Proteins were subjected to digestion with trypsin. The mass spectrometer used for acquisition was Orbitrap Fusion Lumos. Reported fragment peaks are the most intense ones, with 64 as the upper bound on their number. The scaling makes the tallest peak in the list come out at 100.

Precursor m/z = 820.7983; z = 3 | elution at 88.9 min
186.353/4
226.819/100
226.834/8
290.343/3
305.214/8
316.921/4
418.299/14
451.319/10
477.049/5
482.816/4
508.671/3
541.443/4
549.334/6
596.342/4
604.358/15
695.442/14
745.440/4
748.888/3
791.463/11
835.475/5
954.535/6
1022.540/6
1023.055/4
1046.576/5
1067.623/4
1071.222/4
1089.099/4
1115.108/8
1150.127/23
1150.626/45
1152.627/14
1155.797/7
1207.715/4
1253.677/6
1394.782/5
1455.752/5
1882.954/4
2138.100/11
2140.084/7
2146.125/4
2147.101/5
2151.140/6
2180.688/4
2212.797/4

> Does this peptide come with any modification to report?
Yes, record a TMTpro tag on the N-terminus and a TMTpro tag on K15.

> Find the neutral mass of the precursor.
It comes to 2459.373 Da, via (m/z − 1.00728) × 3.

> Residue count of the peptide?
15 residues in total.

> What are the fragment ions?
[(604.358, "y7^2+"), (695.442, "y3"), (418.299, "b1"), (791.463, "b4"), (451.319, "y1"), (305.214, "cleaved tag"), (954.535, "b5"), (1253.677, "b8"), (549.334, "b2"), (835.475, "y11^2+"), (1067.623, "b6"), (1207.715, "y7"), (482.816, "y5^2+")]

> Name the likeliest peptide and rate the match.
(tmtpro)-LMLEYIADNERLPFK(tmtpro) (firm, 99%)

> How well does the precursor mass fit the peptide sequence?
That is an error of -0.5 ppm, since the calculated m/z is 820.7987.

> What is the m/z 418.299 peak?
The signal at m/z 418.299 is annotated b1: the first residue (L), charge 1+.